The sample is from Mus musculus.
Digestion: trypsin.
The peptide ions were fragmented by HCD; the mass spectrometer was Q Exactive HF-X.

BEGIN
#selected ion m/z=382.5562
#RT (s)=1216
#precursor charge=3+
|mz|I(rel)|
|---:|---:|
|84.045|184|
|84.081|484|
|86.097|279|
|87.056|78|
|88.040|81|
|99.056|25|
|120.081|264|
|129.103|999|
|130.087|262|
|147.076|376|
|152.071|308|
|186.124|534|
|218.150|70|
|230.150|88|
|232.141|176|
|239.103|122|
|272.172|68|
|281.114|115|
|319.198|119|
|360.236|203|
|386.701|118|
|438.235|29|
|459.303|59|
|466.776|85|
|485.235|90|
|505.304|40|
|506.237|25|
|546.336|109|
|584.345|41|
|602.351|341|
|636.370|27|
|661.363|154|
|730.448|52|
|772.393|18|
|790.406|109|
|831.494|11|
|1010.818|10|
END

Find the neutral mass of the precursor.
The expression (m/z − 1.00728) × 3 evaluates to 1144.647 Da.

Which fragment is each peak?
mz,ion
218.150,y2 +AK
319.198,y3 +T
505.304,y5 +SV
602.351,y6 +P
730.448,y7 +K
831.494,y8 +T
466.776,y9(2+) +T
129.103,y1-H2O
130.087,y1-NH3
584.345,y6-H2O
87.056,a1
186.124,a2
84.081,imm(K-NH3)

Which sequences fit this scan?
- NVTTKPSVTAK 99%

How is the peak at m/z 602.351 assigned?
m/z 602.351 corresponds to y6, i.e. the last 6 residues (PSVTAK), charge 1+.